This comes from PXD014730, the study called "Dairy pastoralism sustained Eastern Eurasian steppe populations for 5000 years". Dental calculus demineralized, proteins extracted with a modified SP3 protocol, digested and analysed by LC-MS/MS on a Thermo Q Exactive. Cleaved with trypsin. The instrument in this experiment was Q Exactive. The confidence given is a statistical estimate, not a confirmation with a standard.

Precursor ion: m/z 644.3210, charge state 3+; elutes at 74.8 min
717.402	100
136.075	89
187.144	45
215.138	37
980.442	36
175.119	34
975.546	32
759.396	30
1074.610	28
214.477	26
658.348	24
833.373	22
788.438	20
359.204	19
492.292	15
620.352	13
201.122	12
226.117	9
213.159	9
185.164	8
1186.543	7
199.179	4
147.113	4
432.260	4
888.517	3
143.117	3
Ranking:
1. EVDRGFEFYAPQVFAR	0.90
Theoretical neutral mass: 1929.9373 Da
Precursor mass error: +2.0 ppm
Backbone bonds with an ion: 7 of 15
Precursor neutral mass: 1929.941 Da
Stretches of unproven order: E1-E7, V13-A15
Annotation: y1 = 175.119, y4 = 492.292, y5 = 620.352, y6 = 717.402, y6++ = 359.204, y7 = 788.438, b7 = 833.373, b8 = 980.442, a2 = 201.122, PQ internal = 226.117, imm(Y) = 136.075